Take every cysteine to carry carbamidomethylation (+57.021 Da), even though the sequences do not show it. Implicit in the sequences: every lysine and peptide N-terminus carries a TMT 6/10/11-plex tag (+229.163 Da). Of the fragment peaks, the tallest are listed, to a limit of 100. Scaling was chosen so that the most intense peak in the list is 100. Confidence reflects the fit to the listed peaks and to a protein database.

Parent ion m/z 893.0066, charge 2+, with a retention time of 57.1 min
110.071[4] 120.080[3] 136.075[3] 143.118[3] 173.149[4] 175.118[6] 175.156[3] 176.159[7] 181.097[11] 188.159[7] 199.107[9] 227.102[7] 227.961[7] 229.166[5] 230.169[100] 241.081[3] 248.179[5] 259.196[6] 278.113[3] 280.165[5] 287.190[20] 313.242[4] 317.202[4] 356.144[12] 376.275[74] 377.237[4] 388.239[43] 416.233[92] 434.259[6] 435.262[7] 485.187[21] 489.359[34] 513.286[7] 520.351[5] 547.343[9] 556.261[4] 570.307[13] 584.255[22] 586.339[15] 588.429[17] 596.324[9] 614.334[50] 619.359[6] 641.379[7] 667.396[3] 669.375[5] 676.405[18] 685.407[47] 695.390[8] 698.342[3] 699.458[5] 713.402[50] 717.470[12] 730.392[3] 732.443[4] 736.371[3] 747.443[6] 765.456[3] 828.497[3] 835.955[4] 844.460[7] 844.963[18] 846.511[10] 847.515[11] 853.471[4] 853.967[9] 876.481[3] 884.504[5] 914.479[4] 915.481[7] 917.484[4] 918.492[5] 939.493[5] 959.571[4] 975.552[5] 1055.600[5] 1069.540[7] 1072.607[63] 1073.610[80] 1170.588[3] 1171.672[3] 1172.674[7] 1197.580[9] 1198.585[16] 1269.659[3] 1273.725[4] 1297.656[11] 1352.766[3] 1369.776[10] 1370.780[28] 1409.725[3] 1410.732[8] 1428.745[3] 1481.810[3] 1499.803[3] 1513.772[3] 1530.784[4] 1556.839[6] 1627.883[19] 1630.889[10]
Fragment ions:
376.275 y1 +K
489.359 y2 +I
588.429 y3 +V
717.470 y4 +E
846.511 y5 +E
975.552 y6 +E
1072.607 y7 +P
1171.672 y8 +V
586.339 y8^2
1369.776 y10 +PT
287.190 b1 +G
416.233 b2 +E
513.286 b3 +P
614.334 b4 +T
713.402 b5 +V
939.493 b7 +PE
1197.580 b9 +EE
1409.725 b11 +VI
699.458 y4-18
828.497 y5-18
596.324 b4-18
695.390 b5-18
259.196 a1
388.239 a2
685.407 a5
181.097 int PT-18
199.107 int PT
227.102 int EP
356.144 int PEE
485.187 int PEEE
584.255 int PEEEV
230.169 whole tag
847.515 y5+i
1073.610 y7+i
Top hit: GEPTVPEEEVIK (prob. 99%)
Modifications: only the fixed ones; Molecular formula: C74[13C]8H135N15[15N]2O26; Calculated mass: 1783.9973 Da; Mass error: +0.7 ppm; Share of listed intensity explained: 68%; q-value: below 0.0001; Source protein: Eukaryotic translation initiation factor 3 subunit H (eIF3h, Q9U9Q4); Protein positions: 273-284; Taxon: Drosophila melanogaster; Measured neutral mass: 1783.999 Da

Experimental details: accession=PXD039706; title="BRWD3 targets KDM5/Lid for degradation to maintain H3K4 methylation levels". The biological material was derived from Drosophila melanogaster. Sample details: material: embryos; time: 18-24 h after egg laying; extract: anti-HA immunoprecipitation; mixed conditions: BRWD3-HA IP and Oregon-R control IP, 3 replicates each. The sample was digested using trypsin. For these measurements the instrument was Orbitrap Fusion and fragmentation was done by HCD.